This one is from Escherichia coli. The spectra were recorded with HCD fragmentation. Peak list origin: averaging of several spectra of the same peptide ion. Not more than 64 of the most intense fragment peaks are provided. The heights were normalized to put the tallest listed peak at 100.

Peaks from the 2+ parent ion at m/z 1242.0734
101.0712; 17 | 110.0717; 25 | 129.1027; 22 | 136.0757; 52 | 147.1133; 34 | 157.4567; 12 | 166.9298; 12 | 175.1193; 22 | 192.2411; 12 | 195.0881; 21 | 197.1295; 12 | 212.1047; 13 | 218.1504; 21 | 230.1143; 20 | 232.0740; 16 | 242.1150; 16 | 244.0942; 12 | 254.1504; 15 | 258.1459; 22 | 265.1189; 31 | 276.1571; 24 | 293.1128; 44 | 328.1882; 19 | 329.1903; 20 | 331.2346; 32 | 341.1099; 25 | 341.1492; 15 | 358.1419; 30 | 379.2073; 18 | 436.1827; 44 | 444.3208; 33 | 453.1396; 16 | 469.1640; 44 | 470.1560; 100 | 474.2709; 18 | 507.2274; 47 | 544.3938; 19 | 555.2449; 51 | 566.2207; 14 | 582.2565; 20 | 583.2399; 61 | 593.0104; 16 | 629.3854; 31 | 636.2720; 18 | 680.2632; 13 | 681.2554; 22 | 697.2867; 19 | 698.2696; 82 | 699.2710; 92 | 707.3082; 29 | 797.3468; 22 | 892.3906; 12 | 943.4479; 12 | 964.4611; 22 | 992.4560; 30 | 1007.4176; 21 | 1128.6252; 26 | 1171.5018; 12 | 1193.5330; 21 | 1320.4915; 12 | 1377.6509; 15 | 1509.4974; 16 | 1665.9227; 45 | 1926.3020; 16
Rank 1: YELGTAYGHIALSVDN[Deamidated]AAEAC[Carbamidomethyl]EK
Confidence: probable
Could also be: nothing close
Modified residues: deamidation on N16 and carbamidomethylation on C21 | Chemical formula: C107H163N27O39S | Explained intensity: 29% | Protein's organism: Escherichia coli | Residues the ladder does not order: Y1-E2, L3-H9, I10-A17
Peak annotations: y1 +K at 147.1133, y2 +E at 276.1571, y3 +C[Carbamidomethyl] at 436.1827, y4 +A at 507.2274, y5 +E at 636.2720, y6 +A at 707.3082, b2 +YE at 293.1128, b9 at 992.4560, y1-H2O at 129.1027, y2-H2O at 258.1459, a2 at 265.1189, a9 at 964.4611, internal GTA-H2O at 212.1047, internal GTA at 230.1143, internal GHIA at 379.2073, imm. H at 110.0717, imm. Y at 136.0757